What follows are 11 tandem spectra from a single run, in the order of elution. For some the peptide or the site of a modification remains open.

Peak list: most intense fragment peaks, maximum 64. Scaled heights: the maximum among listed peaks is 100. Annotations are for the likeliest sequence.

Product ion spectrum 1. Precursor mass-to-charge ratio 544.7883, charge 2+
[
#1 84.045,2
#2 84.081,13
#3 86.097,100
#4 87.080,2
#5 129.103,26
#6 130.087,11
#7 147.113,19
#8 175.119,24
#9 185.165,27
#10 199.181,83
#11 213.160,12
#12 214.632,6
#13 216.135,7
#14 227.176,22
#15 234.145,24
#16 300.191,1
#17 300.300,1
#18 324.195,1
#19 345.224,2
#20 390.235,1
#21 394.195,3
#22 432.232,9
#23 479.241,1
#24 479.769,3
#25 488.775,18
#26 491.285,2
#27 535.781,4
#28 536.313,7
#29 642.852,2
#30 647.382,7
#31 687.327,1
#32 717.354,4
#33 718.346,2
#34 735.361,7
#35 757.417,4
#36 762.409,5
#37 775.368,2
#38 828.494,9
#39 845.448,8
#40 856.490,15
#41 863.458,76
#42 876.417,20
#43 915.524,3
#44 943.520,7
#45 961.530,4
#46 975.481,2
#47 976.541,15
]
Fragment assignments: y1+ (175.119); y3+ (345.224); y9+ (876.417); y10+ (975.481); b2+ (213.160); y10-H2O++ (479.241); a2+ (185.165); precursor-H2O++ (535.781); imm. Q-NH3 (84.045); imm. L/I (86.097)
Possible identities:
1) IVGGQDSSLGR | 90%
Order not shown by the fragments: G3-S8, L9-G10
Likely interfering peptide: IITDRTGVSK/2 at m/z 545.32, with y1+ (147.113); b2+ (227.176); y2+ (234.145); y4+ (390.235); y5+ (491.285); y6+ (647.382); b7+ (757.417); y7+ (762.409); b8+ (856.490); y8+ (863.458); b9+ (943.520); y9+ (976.541)

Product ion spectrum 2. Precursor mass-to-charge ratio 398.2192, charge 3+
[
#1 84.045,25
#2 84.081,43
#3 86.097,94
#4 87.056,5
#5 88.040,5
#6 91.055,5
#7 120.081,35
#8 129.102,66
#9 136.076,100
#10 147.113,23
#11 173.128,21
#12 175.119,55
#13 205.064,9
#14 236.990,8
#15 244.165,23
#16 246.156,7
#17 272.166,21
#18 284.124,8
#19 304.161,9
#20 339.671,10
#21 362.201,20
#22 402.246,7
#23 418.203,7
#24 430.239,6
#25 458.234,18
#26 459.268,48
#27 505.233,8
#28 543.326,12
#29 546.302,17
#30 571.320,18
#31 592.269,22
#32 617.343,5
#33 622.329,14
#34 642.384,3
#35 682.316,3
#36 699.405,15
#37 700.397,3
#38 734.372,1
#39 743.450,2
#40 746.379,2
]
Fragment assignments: y1+ (175.119); y3+ (402.246); y4+ (459.268); y5+ (622.329); y9++ (546.302); b4+ (458.234); b5+ (571.320); a4+ (430.239); a5+ (543.326); imm. E-H2O (84.045); imm. L/I (86.097); imm. N (87.056); imm. Y (136.076)
Possible identities:
1) TARELYGNIR | 99%
Order not shown by the fragments: A2-E4, N8-I9

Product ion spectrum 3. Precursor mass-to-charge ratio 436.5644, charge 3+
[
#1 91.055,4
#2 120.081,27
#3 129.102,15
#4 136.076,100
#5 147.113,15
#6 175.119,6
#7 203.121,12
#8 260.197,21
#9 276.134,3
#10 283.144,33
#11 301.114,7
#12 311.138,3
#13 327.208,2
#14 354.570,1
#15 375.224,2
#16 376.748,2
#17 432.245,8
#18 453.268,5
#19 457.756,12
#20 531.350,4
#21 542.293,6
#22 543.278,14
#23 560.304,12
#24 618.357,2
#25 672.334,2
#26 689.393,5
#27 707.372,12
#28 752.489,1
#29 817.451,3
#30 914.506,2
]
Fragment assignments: y1+ (175.119); y5+ (618.357); y6+ (689.393); y7+ (817.451); y8+ (914.506); y8++ (457.756); a2+ (203.121); imm. Y (136.076)
Possible identities:
1) MVYPQADSKLR | 99%
Order not shown by the fragments: M1-Y3, D7-L10

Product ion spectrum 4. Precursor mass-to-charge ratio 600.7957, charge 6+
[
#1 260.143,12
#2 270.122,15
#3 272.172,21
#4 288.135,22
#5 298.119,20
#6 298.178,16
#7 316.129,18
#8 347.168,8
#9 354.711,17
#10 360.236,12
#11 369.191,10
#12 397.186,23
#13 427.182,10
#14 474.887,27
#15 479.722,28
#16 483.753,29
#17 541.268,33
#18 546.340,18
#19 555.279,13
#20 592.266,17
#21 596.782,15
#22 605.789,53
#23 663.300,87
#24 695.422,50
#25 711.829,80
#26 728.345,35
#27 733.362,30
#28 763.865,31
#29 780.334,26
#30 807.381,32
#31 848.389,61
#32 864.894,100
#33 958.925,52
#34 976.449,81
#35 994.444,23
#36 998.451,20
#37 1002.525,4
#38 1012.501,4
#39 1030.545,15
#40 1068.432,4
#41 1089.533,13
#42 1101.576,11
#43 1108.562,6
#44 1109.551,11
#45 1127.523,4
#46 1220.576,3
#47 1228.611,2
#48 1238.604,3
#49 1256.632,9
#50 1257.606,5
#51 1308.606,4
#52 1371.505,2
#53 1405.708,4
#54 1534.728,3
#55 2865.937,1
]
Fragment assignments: y5++ (354.711); y7++ (483.753); y8++ (541.268); y9++ (605.789); y10++ (663.300); y11++ (711.829); y11+++ (474.887); y16++ (998.451); y9-H2O++ (596.782); b10-NH3+ (1002.525); int PLS (298.178); int PEAE (427.182); int PKEEA (555.279)
Possible identities:
1) AKPLSPEAQPKEEAKPEAEFPDEDEETRLYR | 90%
Order not shown by the fragments: A1-K15, P16-F20, T27-R31

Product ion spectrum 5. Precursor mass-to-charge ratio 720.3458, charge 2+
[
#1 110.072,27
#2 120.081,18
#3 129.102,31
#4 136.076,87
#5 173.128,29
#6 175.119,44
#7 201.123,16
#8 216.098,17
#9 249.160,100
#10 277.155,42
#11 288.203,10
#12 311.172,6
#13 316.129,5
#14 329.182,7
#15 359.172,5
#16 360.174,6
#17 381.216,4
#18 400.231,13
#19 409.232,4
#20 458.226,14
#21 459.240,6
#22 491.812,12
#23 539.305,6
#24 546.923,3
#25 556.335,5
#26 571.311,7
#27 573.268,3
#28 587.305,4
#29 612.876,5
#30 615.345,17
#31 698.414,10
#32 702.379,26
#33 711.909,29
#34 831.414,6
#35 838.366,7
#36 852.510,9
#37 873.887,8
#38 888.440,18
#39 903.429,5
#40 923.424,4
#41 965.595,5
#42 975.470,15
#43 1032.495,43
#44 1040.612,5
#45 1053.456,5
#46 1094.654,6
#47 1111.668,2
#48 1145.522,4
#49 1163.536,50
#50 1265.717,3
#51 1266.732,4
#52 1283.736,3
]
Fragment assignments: y1+ (175.119); y2+ (288.203); y5+ (615.345); y6+ (702.379); y7+ (831.414); y8+ (888.440); y9+ (975.470); y10+ (1032.495); y11+ (1163.536); b2+ (277.155); y11-H2O+ (1145.522); y11-H2O++ (573.268); a2+ (249.160); imm. Y (136.076)
Possible identities:
1) YIMGSGESPTELR | 99%
Order not shown by the fragments: Y1-I2, P9-E11
Likely interfering peptide: NTLELITVRPQR/2 at m/z 720.42, with b2+ (216.098); b3+ (329.182); y3+ (400.231); b4+ (458.226); y4+ (556.335); b5+ (571.311); b9+ (1040.612); b11+ (1265.717)

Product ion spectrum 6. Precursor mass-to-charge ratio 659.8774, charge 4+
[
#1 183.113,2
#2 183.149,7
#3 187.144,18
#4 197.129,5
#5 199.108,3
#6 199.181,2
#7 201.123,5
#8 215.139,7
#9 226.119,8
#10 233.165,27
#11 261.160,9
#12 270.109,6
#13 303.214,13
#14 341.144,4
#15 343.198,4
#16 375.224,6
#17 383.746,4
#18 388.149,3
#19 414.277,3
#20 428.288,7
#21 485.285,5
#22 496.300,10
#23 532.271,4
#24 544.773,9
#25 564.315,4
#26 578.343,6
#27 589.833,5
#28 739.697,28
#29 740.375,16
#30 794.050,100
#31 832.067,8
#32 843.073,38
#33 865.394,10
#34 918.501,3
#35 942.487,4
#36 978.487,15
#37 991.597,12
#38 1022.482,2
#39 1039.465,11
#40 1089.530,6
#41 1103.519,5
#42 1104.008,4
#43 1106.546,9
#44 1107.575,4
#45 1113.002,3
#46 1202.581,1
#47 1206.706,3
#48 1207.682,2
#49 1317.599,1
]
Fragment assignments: y4+ (428.288); y8++ (383.746); y11+ (991.597); y11++ (496.300); b13+ (1206.706); y2-NH3+ (201.123)
Possible identities:
1) LARAPADLGKGGVPGDAVPGAPVAAPLAK | 60%
2) another sequence or form | 40%

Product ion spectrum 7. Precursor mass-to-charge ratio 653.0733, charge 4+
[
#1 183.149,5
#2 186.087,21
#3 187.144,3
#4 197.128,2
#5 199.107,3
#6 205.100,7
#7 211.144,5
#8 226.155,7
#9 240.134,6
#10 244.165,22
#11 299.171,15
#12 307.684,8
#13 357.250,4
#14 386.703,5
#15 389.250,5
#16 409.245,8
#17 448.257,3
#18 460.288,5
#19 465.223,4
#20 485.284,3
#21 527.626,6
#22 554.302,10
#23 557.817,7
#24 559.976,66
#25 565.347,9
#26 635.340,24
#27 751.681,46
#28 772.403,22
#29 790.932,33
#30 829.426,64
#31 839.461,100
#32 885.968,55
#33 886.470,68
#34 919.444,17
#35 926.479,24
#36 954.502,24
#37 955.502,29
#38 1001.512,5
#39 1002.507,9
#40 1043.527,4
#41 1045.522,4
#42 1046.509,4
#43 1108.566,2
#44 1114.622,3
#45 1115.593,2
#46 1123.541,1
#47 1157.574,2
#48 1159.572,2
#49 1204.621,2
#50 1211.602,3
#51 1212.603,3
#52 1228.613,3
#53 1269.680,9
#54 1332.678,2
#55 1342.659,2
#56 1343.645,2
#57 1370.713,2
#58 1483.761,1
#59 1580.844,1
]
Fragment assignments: y2+ (244.165); y3+ (357.250); y5+ (635.340); y6+ (772.403); y6++ (386.703); y15++ (926.479); b11+++ (465.223); b15++ (919.444); b18+++ (751.681); y2-H2O+ (226.155)
Possible identities:
1) (-17.03)-QRVEDFNRHLDTLTEHYDIPK | 90%
Order not shown by the fragments: Q1-F6, N7-D11, T12-E15, Y17-D18, P20-K21

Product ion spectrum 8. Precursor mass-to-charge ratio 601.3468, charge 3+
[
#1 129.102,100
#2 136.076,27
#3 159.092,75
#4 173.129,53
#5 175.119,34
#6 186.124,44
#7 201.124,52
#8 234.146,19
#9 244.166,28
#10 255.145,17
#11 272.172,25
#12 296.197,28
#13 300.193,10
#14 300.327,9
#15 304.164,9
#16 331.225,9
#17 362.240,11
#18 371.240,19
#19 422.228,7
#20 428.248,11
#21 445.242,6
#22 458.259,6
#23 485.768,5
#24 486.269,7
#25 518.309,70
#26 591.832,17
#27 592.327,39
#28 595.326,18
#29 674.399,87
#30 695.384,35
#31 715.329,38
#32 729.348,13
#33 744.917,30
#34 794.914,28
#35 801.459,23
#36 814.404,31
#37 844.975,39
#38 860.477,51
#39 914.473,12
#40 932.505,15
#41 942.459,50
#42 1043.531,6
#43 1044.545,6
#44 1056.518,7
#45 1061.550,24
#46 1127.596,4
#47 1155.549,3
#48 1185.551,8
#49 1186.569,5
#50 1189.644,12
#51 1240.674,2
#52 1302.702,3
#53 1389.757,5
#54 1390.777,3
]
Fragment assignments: y2+ (234.146); y3+ (362.240); y8+ (932.505); y9+ (1061.550); y10+ (1189.644); y10++ (595.326); y12+ (1389.757); y12++ (695.384); y13++ (744.917); y14++ (801.459); y15++ (844.975); b2+ (201.124); y1-H2O+ (129.102); y9-H2O+ (1043.531); b3-H2O+ (296.197); a2+ (173.129); int SLV (300.193); int SLKE (458.259)
Possible identities:
1) LSLVSLKEVEDNLKSK | 99%
Order not shown by the fragments: S5-L6, V9-L13, S15-K16
Likely interfering peptide: NVSREEVQWGVFVPR/3 at m/z 601.32, with y1+ (175.119); y2+ (272.172); y3+ (371.240); y4+ (518.309); y6+ (674.399); b7+ (814.404); y7+ (860.477); b8+ (942.459)

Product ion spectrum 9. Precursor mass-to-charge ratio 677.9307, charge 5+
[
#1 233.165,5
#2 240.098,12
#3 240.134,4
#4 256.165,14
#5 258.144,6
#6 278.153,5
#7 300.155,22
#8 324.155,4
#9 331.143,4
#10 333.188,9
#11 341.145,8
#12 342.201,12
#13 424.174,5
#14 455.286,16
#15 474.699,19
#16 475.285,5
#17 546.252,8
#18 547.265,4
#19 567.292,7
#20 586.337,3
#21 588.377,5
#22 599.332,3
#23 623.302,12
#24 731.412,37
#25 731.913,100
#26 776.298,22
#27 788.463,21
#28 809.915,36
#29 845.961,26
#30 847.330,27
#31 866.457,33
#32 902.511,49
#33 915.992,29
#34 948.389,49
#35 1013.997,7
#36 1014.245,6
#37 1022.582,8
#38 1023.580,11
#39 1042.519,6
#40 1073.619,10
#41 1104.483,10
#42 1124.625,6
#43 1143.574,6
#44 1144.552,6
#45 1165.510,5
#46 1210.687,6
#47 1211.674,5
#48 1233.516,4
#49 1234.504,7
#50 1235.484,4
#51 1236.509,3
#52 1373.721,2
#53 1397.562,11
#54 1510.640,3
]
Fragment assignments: y2+ (278.153); y4+ (546.252); y5++ (331.143); y6+ (776.298); y7+ (847.330); y7++ (424.174); y8+ (948.389); y8++ (474.699); y10+ (1104.483); y11+ (1233.516); b2-NH3+ (240.098); b3-NH3+ (341.145); b5-H2O+ (567.292); b10-NH3+ (1165.510); int GVT-H2O (240.134); int GVT (258.144)
Possible identities:
1) QQTLNHPEAYKIIEKDIMEGVTADDHMMK | 90%
Order not shown by the fragments: Q1-M18, G20-V21, H26-M27, M28-K29

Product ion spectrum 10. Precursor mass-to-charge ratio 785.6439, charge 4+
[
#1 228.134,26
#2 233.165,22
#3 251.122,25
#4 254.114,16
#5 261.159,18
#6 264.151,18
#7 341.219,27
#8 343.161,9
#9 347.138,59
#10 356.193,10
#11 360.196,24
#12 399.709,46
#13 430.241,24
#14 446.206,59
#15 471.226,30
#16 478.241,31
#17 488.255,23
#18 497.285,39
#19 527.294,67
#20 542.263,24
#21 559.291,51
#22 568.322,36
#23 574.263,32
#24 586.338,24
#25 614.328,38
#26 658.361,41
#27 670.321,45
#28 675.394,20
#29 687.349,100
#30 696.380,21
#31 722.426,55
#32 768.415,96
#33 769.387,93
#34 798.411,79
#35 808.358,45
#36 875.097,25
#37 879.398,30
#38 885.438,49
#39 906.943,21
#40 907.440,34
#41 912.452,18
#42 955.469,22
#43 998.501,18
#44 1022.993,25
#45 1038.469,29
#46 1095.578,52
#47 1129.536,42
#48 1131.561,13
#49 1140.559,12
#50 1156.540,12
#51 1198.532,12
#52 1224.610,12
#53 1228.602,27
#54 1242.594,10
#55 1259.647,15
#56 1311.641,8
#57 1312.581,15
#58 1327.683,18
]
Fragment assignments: y4+ (430.241); y5+ (527.294); y5++ (264.151); y6+ (614.328); y8+ (798.411); y8++ (399.709); y9+ (885.438); y11+ (1095.578); y12+ (1224.610); y17++ (906.943); b4+ (343.161); b11+ (1129.536); b12+ (1228.602); b13+ (1327.683); b19++ (1022.993); b3-H2O+ (254.114); int DCK (347.138); y17++ M+1 (907.440)
Possible identities:
1) SSPALKEDSVDVVLEDCKEPLSPSSPPTGR | 90%
Order not shown by the fragments: S1-A4, L5-D11, L14-K18, P20-L21, P23-S24, P27-R30

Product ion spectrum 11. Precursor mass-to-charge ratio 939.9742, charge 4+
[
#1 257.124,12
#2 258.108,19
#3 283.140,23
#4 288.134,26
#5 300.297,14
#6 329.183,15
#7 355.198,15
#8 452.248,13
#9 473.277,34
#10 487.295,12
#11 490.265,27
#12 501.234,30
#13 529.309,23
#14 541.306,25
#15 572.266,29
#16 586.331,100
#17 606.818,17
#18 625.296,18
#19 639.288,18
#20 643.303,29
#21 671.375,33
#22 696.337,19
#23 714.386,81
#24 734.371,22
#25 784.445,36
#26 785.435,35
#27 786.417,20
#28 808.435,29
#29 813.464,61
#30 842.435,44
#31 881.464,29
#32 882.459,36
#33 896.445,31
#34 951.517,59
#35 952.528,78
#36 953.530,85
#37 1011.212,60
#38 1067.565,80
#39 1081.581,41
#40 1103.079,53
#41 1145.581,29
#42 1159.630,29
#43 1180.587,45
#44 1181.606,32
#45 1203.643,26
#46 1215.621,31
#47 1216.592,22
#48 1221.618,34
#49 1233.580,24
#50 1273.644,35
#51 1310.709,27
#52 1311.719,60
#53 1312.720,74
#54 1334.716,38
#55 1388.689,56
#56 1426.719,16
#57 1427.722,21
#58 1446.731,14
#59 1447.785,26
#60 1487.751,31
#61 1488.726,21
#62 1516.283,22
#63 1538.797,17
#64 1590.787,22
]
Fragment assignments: y5+ (473.277); y7+ (671.375); y9+ (842.435); y12+ (1221.618); y13+ (1334.716); y14+ (1447.785); y21++ (1067.565); y22++ (1103.079); y23++ (1159.630); b5+ (501.234); b6+ (572.266); b7+ (643.303); b3-H2O+ (283.140); b7-H2O+ (625.296); b8-H2O+ (696.337); int SQI (329.183)
Possible identities:
1) ATQEAAAASPFGSYSLAGTLAESQILELHGNPTPTGAK | 90%
Order not shown by the fragments: A1-A5, A8-S15, G18-Q24, E27-H29, G30-N31, P32-T33, P34-K38

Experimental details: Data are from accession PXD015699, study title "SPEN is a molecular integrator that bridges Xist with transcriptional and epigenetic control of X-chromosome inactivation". Material from Mus musculus was analysed. Experimental condition: material: nuclear extract; extract: GFP-trap immunoprecipitate. Digestion was done with trypsin. The instrument in this experiment was Q Exactive HF-X; ions were fragmented by HCD.